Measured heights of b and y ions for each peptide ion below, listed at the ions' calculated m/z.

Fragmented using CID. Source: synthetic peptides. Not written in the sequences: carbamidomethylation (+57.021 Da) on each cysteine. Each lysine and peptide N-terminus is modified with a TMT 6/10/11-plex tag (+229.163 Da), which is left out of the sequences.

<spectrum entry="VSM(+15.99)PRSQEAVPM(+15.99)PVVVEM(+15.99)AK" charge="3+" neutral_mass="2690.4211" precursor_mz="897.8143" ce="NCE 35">
<x>376.276 559.328 580.800 594.348 616.319 665.853 681.372 723.391 787.897 822.459 830.946 885.958 921.528 935.492 1049.547 1117.649 1330.699 1361.737</x>
<intensity>33 17 33 17 17 67 83 33 50 50 17 33 33 33 17 67 100 33</intensity>
<ion>"y1" "y8++" "b8++" "y3" "b9++" "b10++" "y10++" "y4" "b12++" "y5" "y13++" "b14++" "y6" "b15++" "b17++" "y8" "b10" "y10"</ion>
</spectrum>

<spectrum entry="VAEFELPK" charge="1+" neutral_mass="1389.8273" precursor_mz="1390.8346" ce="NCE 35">
<x>400.276 473.328 529.318 586.413 676.387 715.455 805.429 862.524 918.513 991.566 1015.566 1062.603</x>
<intensity>2 39 17 15 15 4 94 12 100 7 7 18</intensity>
<ion>"b2" "y2" "b3" "y3" "b4" "y4" "b5" "y5" "b6" "y6" "b7" "y7"</ion>
</spectrum>

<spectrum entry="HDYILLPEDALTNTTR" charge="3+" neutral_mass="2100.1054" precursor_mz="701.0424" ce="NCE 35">
<x>276.167 323.163 377.214 379.705 436.247 482.256 491.257 492.789 541.316 559.278 592.305 605.837 615.820 645.319 663.351 672.362 705.389 755.411 758.403 776.426 805.935 862.956 871.488 891.453 913.480 964.004 984.572 1020.496 1081.624 1117.548 1230.632 1343.717</x>
<intensity>3 7 4 27 94 4 22 47 5 100 29 4 31 9 24 9 1 34 34 7 27 8 44 11 16 8 87 3 1 74 4 1</intensity>
<ion>"y2" "b3++" "y3" "b4++" "b5++" "b2" "y4" "b6++" "b7++" "y10++" "y5" "b8++" "y11++" "b3" "b9++" "y12++" "y6" "b11++" "b4" "y7" "b12++" "b13++" "b5" "y8" "b14++" "b15++" "b6" "y9" "b7" "y10" "y11" "y12"</ion>
</spectrum>